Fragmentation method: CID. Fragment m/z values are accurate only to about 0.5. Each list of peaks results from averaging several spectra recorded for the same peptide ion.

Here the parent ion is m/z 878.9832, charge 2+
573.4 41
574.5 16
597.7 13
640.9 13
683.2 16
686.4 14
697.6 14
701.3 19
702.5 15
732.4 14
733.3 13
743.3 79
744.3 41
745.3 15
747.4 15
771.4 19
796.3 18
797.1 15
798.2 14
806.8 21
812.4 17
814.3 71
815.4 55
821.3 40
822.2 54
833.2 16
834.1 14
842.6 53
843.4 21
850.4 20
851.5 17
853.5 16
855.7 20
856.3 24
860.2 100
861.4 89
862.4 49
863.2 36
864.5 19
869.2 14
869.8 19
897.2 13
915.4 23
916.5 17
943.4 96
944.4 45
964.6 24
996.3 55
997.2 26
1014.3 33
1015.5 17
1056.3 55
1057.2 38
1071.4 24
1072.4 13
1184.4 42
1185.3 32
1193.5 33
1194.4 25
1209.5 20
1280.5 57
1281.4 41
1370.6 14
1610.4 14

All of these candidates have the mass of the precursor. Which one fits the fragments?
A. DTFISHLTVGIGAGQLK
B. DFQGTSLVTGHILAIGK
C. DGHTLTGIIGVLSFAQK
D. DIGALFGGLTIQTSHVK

Option A: DTFISHLTVGIGAGQLK. Matched b and y ions by option: 20 for A, 2 for B, 2 for C and 4 for D.

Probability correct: 0.99
Annotation:
ion	m/z
y6	573.4
y6 isotope	574.5
y13^2+	640.9
b6-18	683.2
y7	686.4
b6	701.3
y8	743.3
y8 isotope	744.3
b7-18	796.3
b7	814.3
y16^2+	821.3
y9	842.6
y9 isotope	843.4
precursor-18^2+	869.8
b8-18	897.2
b8	915.4
b8 isotope	916.5
y10	943.4
y10 isotope	944.4
b9-18	996.3
b9-18 isotope	997.2
b9	1014.3
y11	1056.3
y11 isotope	1057.2
b10	1071.4
b10 isotope	1072.4
b11	1184.4
b11 isotope	1185.3
y12	1193.5
y12 isotope	1194.4
y13	1280.5
y13 isotope	1281.4